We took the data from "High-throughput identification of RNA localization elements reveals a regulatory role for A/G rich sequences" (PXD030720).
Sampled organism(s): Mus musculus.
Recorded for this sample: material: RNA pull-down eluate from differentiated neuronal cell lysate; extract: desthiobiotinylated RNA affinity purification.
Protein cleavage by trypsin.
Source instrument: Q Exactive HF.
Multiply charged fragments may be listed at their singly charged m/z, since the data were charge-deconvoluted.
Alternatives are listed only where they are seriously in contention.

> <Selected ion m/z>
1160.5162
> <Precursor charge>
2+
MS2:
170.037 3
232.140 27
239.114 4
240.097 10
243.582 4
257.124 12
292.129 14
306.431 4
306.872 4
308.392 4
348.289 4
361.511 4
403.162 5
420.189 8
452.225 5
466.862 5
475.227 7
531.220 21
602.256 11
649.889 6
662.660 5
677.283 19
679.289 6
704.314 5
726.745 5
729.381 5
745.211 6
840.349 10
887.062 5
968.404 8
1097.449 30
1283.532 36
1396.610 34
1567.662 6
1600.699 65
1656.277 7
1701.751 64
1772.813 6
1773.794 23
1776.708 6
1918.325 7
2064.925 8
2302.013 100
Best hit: QQYQATGFLWEQYSDQDGR
Certainty: secure, 99%
Mods: none
Calculated monoisotopic mass: 2319.0192 Da
Cleavages seen: 12 of 18
Protein match: Mannosyl-oligosaccharide glucosidase (Mogs, Q80UM7)
Organism: Mus musculus
Residues the ladder does not order: Q4-A5, G7-F8, S14-D15, Q16-D17, G18-R19
What each peak is: y2 at 232.140, b2-H2O at 239.114, b2-NH3 at 240.097, b2 at 257.124, int QY at 292.129, b3-NH3 at 403.162, b3 at 420.189, y4 at 475.227, b4-NH3 at 531.220, b5-NH3 at 602.256, y6 at 677.283, y7 at 840.349, y8 at 968.404, y9 at 1097.449, y10 at 1283.532, y11 at 1396.610, y13 at 1600.699, y14 at 1701.751